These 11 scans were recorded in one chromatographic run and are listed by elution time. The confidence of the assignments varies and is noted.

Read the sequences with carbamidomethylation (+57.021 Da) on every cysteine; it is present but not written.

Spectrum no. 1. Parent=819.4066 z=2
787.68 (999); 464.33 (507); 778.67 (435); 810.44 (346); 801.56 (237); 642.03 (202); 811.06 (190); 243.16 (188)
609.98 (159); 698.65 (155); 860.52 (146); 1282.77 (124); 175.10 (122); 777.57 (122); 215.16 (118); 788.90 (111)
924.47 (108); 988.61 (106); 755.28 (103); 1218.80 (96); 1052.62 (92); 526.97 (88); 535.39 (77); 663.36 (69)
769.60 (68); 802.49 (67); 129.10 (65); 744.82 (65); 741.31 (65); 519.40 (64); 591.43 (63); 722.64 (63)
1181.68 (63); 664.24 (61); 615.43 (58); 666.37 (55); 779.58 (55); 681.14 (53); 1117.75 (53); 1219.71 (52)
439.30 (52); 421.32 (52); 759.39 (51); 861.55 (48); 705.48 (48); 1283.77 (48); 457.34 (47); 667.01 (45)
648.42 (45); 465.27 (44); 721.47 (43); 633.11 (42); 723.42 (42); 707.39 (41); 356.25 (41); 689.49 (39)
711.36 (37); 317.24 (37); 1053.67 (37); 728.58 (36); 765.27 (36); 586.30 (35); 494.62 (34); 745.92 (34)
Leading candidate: ELITEKM[+15.9949]EETKDR (firm, 99%)
Elemental formula: C67H116N18O27S | Precursor error: +0.5 ppm | Cleavages seen: 10 of 12
Interpreted peaks: 810.44 is parent-18^2+, 642.03 is y10^2+, 243.16 is b2, 698.65 is y11^2+, 1282.77 is y10, 175.10 is y1, 777.57 is y6, 215.16 is a2, 924.47 is y7, 755.28 is y12^2+, 1052.62 is y8, 526.97 is y8^2+, 519.40 is y4, 591.43 is y9^2+, 1181.68 is y9, 439.30 is b4-18, 759.39 is y6-18, 1283.77 is y10 iso1, 457.34 is b4, 648.42 is y5, 356.25 is b3, 1053.67 is y8 iso1, 586.30 is b5

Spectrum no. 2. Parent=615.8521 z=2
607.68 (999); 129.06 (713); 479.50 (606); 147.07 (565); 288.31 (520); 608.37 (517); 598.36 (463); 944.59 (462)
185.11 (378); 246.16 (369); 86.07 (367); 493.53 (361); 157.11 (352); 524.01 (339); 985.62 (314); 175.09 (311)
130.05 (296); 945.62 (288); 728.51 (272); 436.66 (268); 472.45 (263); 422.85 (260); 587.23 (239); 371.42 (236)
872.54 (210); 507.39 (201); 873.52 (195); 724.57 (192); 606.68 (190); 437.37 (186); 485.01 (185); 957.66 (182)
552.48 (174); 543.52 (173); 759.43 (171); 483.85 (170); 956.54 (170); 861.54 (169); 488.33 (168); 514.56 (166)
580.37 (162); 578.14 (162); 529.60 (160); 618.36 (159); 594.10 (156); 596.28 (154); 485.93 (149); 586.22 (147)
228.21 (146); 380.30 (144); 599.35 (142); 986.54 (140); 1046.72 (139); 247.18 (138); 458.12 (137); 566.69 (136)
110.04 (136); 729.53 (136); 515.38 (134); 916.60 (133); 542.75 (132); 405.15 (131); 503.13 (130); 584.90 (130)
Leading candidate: ALANHHDLLVK (firm, 99%)
Elemental formula: C55H91N17O15 | Precursor error: +1.3 ppm | Cleavages seen: 10 of 10
Interpreted peaks: 607.68 is parent-17^2+, 129.06 is y1-18, 147.07 is y1, 185.11 is b2, 246.16 is y2, 86.07 is L/I immonium, 493.53 is b9^2+, 157.11 is a2, 524.01 is y9^2+, 985.62 is b9, 472.45 is y4, 587.23 is y5, 872.54 is b8, 507.39 is b5, 724.57 is y6, 759.43 is b7, 861.54 is y7, 488.33 is y8^2+, 580.37 is y10^2+, 228.21 is a3 or y2-18, 986.54 is b9 iso1, 1046.72 is y9, 110.04 is H immonium

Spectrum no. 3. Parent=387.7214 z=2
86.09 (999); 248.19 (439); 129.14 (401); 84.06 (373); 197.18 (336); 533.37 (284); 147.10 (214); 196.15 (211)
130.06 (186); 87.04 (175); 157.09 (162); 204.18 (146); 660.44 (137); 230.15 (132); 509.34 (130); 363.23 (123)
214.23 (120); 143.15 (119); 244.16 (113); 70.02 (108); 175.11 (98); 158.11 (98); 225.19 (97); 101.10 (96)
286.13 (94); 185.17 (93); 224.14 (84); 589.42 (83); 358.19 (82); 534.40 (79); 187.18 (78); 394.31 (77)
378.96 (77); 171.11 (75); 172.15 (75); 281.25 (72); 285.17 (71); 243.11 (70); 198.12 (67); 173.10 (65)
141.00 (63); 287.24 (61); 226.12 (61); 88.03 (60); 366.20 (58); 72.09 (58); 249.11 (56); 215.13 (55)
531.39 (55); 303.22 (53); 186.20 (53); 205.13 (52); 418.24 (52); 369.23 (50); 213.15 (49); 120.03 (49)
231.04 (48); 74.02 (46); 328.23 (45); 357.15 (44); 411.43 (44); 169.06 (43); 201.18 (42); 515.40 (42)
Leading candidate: AGDLASLK (fair, 80%)
Interpreted peaks: 86.09 is L/I immonium, 129.14 is b2, 147.10 is y1, 244.16 is b3, 101.10 is a2, 531.39 is y5, 418.24 is y4, 357.15 is b4, 515.40 is b6

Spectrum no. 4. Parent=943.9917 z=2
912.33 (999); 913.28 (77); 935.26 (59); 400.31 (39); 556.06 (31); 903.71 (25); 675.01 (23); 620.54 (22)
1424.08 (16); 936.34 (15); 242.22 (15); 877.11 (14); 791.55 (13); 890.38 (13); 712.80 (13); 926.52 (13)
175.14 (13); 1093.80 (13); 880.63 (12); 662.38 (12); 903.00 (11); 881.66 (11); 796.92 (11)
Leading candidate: LQSAM[+15.9949]TEGGVVLREPQR (good, 90%)
Elemental formula: C78H135N25O27S | Precursor error: +0.5 ppm | Cleavages seen: 3 of 16
Interpreted peaks: 935.26 is parent-18^2+, 556.06 is y10^2+, 242.22 is b2, 175.14 is y1

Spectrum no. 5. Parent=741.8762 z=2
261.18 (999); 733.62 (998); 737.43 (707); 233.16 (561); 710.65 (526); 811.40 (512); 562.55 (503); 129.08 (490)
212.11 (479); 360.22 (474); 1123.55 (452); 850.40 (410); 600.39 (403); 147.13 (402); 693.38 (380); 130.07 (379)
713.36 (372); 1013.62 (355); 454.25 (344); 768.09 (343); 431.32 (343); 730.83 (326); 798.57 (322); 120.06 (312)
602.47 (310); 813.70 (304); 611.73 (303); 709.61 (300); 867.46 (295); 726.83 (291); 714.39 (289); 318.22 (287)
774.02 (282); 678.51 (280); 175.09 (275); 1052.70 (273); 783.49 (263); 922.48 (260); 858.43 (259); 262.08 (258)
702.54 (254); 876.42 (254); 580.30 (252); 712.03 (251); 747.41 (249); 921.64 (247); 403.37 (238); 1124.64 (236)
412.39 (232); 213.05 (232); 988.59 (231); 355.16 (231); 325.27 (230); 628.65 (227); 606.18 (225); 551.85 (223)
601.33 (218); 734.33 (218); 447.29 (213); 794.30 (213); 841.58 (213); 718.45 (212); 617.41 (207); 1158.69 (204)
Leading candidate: LFVALQGCM[+15.9949]DKGK (firm, 99%)
Elemental formula: C64H107N17O19S2 | Precursor error: +0.5 ppm | Cleavages seen: 6 of 12
Interpreted peaks: 261.18 is b2, 233.16 is a2, 811.40 is y7, 562.55 is y10^2+, 129.08 is y1-18, 360.22 is b3, 1123.55 is y10, 147.13 is y1, 431.32 is b4, 120.06 is F immonium, 611.73 is y11^2+, 403.37 is a4, 1124.64 is y10 iso1, 447.29 is y4, 794.30 is y7-17

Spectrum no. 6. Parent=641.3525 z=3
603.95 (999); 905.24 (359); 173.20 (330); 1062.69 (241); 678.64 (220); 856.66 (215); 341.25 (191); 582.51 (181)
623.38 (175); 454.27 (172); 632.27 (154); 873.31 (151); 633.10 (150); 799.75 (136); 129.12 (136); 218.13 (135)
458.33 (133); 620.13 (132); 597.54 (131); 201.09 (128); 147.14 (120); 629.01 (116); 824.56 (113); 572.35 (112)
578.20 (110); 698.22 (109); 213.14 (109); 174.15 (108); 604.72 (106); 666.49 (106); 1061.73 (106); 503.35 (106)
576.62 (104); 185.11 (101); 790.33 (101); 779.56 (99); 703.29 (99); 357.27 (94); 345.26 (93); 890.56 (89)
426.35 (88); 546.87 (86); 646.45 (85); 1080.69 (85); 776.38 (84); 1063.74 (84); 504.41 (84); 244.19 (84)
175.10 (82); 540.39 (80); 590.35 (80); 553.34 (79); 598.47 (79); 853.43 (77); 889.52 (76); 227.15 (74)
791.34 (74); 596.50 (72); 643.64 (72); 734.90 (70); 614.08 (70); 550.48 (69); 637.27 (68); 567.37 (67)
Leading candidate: IPDQLVILDM[+15.9949]KHGVEAK (firm, 99%)
Elemental formula: C85H144N22O26S | Precursor error: +0.7 ppm | Cleavages seen: 11 of 16
Interpreted peaks: 603.95 is y16^3+, 905.24 is y16^2+, 678.64 is y12^2+, 856.66 is y15^2+, 623.38 is y6-17, 454.27 is b4, 129.12 is y1-18, 218.13 is y2, 458.33 is y8^2+, 201.09 is y2-17, 147.14 is y1, 629.01 is y11^2+, 572.35 is y10^2+, 578.20 is b10^2+, 666.49 is b6, 503.35 is y5, 779.56 is b7, 853.43 is b15^2+, 734.90 is y13^2+, 550.48 is b5-17, 567.37 is b5

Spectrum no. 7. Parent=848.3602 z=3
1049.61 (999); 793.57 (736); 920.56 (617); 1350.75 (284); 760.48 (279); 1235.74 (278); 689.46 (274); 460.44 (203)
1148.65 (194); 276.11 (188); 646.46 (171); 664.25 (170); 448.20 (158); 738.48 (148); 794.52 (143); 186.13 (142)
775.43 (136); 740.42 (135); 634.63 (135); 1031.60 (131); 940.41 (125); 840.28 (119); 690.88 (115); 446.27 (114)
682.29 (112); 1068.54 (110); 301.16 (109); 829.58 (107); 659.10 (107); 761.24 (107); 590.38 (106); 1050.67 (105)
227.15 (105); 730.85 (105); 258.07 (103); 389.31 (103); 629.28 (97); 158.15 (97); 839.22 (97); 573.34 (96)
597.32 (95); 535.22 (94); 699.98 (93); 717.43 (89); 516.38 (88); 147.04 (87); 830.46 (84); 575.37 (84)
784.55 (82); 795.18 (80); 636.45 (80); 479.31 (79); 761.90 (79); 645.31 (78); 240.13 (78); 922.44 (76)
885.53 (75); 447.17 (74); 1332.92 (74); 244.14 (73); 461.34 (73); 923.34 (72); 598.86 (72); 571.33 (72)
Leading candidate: EGENTQVAEPEACDQM[+15.9949]YESLAR (good, 90%)
Elemental formula: C102H159N29O43S2 | Precursor error: -0.0 ppm | Cleavages seen: 6 of 21
Interpreted peaks: 1049.61 is b18^2+, 793.57 is y13^2+, 738.48 is y6, 740.42 is b7-18, 940.41 is b9-18, 446.27 is y4, 659.10 is b6, 158.15 is y1-17, 575.37 is y5, 885.53 is y7

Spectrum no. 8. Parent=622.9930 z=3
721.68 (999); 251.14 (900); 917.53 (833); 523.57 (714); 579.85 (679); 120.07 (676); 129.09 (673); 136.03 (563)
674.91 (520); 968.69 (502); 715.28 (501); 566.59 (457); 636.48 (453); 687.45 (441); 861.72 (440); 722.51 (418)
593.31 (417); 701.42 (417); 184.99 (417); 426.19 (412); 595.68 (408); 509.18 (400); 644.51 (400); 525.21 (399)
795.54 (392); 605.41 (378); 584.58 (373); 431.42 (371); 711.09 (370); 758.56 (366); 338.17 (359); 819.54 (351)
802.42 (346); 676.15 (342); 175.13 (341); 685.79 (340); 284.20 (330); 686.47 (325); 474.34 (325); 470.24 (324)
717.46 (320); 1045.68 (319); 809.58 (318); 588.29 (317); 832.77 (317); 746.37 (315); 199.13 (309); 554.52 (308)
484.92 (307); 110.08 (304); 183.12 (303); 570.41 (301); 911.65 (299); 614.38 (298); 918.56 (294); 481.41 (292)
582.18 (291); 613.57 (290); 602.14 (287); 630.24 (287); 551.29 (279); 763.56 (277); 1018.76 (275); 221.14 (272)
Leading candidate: DYM[+15.9949]AVLIKDDGTLQLR (firm, 99%)
Elemental formula: C81H135N21O27S | Precursor error: +0.8 ppm | Cleavages seen: 9 of 15
Interpreted peaks: 721.68 is y13^2+, 251.14 is a2, 917.53 is y8, 523.57 is y9^2+, 579.85 is y10^2+, 136.03 is Y immonium, 636.48 is y11^2+, 687.45 is y6, 426.19 is b3, 802.42 is y7, 175.13 is y1, 1045.68 is y9, 918.56 is y8 iso1, 481.41 is y13^3+, 582.18 is b10-18^2+ or b10-17^2+, 613.57 is y5-17, 630.24 is y5

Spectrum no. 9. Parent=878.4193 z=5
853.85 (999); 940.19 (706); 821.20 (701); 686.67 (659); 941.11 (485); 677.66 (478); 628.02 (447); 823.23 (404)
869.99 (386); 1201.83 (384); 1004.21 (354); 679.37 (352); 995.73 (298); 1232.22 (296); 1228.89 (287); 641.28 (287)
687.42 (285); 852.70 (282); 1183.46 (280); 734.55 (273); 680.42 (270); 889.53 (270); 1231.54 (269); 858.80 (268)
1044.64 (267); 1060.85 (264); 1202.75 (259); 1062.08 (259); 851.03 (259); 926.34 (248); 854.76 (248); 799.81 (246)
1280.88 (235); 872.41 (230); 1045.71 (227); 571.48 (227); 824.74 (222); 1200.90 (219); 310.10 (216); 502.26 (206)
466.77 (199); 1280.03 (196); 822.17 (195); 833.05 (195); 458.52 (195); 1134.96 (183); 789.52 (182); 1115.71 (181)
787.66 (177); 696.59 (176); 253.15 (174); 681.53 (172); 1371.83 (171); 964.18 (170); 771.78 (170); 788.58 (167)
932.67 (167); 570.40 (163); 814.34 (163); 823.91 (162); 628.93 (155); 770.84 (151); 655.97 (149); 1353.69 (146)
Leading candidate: DHLPPPEEEPLVLM[+15.9949]CGPPPM[+15.9949]IQYACLPNLDHVGHPTER (firm, 99%)
Elemental formula: C192H295N51O59S4 | Precursor error: +1.5 ppm | Cleavages seen: 17 of 37
Interpreted peaks: 853.85 is y22^3+, 940.19 is y16^2+, 821.20 is y21^3+, 686.67 is y12^2+, 677.66 is b12^2+, 628.02 is b11^2+, 823.23 is y14^2+, 1201.83 is y31^3+, 1004.21 is y17^2+, 1231.54 is y21^2+ or b32^3+, 1044.64 is b9, 571.48 is b10^2+, 502.26 is y4, 466.77 is y8^2+, 1280.03 is y22^2+, 458.52 is b8^2+, 1134.96 is b20^2+, 1115.71 is y29^3+, 696.59 is y6, 253.15 is b2, 1371.83 is y12, 932.67 is y8, 1353.69 is b12

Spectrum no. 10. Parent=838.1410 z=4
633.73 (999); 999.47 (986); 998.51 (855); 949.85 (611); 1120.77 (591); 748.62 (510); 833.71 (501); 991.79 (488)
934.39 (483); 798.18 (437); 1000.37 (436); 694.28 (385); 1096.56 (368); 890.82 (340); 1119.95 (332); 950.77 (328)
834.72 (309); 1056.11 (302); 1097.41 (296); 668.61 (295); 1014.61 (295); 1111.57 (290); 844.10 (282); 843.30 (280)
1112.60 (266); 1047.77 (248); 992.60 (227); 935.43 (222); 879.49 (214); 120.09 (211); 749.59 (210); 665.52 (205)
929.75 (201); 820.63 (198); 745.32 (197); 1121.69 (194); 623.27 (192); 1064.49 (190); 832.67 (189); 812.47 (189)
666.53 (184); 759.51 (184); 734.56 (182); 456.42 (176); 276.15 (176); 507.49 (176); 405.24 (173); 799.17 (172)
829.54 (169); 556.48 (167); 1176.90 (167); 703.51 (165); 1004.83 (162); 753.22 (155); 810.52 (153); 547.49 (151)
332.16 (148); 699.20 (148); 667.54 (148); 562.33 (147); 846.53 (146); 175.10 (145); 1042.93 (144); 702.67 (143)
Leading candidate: AAATDHRQELIECVANSDEQLGEM[+15.9949]FLEEK (firm, 99%)
Elemental formula: C139H221N39O53S2 | Precursor error: +3.3 ppm | Cleavages seen: 15 of 28
Interpreted peaks: 998.51 is y8, 748.62 is b13^2+, 991.79 is b18^2+, 934.39 is b17^2+, 798.18 is b14^2+, 890.82 is b16^2+, 1119.95 is b20^2+, 1056.11 is b19^2+, 668.61 is b12^2+, 1111.57 is y9, 843.30 is y14^2+, 120.09 is F immonium, 665.52 is y5, 623.27 is b17^3+, 812.47 is y6, 276.15 is y2, 405.24 is y3, 547.49 is b10^2+

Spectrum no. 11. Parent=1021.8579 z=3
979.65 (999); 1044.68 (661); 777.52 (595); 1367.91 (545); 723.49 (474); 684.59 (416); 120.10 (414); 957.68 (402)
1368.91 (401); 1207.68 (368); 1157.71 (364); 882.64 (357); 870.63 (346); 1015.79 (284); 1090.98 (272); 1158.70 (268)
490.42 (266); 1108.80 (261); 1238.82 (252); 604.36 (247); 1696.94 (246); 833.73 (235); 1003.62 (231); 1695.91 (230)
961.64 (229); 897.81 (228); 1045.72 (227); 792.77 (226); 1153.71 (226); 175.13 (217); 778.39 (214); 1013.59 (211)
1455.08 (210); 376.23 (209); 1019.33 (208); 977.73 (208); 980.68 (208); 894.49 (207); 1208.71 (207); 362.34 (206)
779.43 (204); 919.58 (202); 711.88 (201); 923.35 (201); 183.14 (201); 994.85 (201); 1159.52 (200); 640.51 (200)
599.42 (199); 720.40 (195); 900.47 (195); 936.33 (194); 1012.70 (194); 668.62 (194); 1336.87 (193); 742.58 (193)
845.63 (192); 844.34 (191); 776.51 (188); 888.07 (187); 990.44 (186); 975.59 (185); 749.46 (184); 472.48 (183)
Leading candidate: RTPGAFFPSFVQSASDPILSSFPLHSGGR as its M+1 isotope (good, 90%)
Elemental formula: C140H208N38O40 | Cleavages seen: 13 of 28
Interpreted peaks: 1044.68 is y10, 777.52 is b7, 1367.91 is y13, 723.49 is y7, 684.59 is y13^2+, 120.10 is F immonium, 957.68 is y9, 1368.91 is y13 iso1, 1207.68 is b11, 1157.71 is y11, 870.63 is y8, 1015.79 is parent-18^3+, 1158.70 is y11 iso1, 1108.80 is b10, 604.36 is b11^2+, 1696.94 is b16 iso1, 1695.91 is b16, 961.64 is b9, 1045.72 is y10 iso1, 175.13 is y1, 778.39 is b7 iso1, 376.23 is y4, 1208.71 is b11 iso1, 362.34 is y7^2+, 668.62 is b12^2+, 776.51 is y15-18^2+, 888.07 is b17-18^2+

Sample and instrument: Digestion enzyme: trypsin. Note that the instrument was Orbitrap Eclipse. Fragment masses are of low resolution, good to about 0.5 m/z.